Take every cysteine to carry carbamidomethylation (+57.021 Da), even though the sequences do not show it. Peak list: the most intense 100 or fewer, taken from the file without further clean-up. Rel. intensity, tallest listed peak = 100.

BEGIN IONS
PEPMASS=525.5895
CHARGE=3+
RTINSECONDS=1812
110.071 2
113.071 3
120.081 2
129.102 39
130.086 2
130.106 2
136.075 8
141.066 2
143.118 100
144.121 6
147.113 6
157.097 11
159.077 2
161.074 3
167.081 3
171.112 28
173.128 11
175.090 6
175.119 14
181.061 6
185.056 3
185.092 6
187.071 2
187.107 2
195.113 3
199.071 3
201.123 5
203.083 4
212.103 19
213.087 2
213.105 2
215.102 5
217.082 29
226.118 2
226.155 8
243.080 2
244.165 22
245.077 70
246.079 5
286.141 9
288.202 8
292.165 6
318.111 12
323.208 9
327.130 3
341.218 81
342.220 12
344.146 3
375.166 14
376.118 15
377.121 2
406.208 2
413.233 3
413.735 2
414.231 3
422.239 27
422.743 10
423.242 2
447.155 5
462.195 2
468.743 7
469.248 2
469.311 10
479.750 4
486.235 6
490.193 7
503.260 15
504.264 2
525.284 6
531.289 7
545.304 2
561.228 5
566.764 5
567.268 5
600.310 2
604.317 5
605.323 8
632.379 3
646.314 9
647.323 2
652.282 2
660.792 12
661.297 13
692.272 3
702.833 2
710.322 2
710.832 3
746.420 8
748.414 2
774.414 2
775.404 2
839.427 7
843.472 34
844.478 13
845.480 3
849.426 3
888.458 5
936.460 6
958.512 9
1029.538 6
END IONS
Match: AVDEMADPNYKPPK
Confidence: high
PTMs: none
Elemental formula: C69H107N17O23S
Calculated mass: 1573.7446 Da
Precursor mass error: +1.3 ppm
Matched intensity: 76%
Bonds covered: 11 of 13
Source protein: Cyclic nucleotide-binding domain-containing protein (PANT1444_LOCUS20189, A0A7S0I3P2)
Residues: 16-29
Taxon: Phaeocystis antarctica
Precursor neutral mass: 1573.747 Da
Order taken from the database: A1-V2, E4-M5
Fragment ions:
y1	147.113
y2	244.165
y3	341.218
y4	469.311
y5	632.379
y6	746.420
y7	843.472
y7^2	422.239
y8	958.512
y8^2	479.750
y9	1029.538
y12^2	702.833
b2	171.112
b3	286.141
y1-H2O	129.102
y1-NH3	130.086
y2-H2O	226.155
y3-H2O	323.208
a2	143.118
internal-AD-CO	159.077
internal-MA-CO	175.090
internal-DP-CO	185.092
internal-AD	187.071
internal-VD-CO	187.107
internal-PP	195.113
internal-MA	203.083
internal-PN	212.103
internal-DP	213.087
internal-VD	215.102
internal-DE-CO	217.082
internal-DE	245.077
internal-YK	292.165
internal-MAD	318.111
internal-DPN	327.130
internal-VDE	344.146
internal-PNY	375.166
internal-DEM	376.118
internal-NYK	406.208
internal-DEMA	447.155
internal-DPNY	490.193
internal-PNYK	503.260
internal-PNYKP	600.310
Y immonium	136.075
y1-H2O isotope	130.106
a2 isotope	144.121
internal-PN isotope	213.105
internal-DE isotope	246.079
y3 isotope	342.220
internal-DEM isotope	377.121
y7^2 isotope	422.743
y7^2 2nd isotope	423.242
internal-PNYK isotope	504.264
y7 isotope	844.478
y7 2nd isotope	845.480

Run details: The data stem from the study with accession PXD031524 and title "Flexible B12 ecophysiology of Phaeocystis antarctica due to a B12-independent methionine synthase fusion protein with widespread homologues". Sample species: Phaeocystis antarctica. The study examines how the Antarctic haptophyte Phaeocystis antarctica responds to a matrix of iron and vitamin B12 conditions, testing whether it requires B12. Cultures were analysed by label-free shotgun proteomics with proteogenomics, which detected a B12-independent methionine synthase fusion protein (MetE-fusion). The peptides come from proteins digested with trypsin. Analysis was carried out on Q Exactive.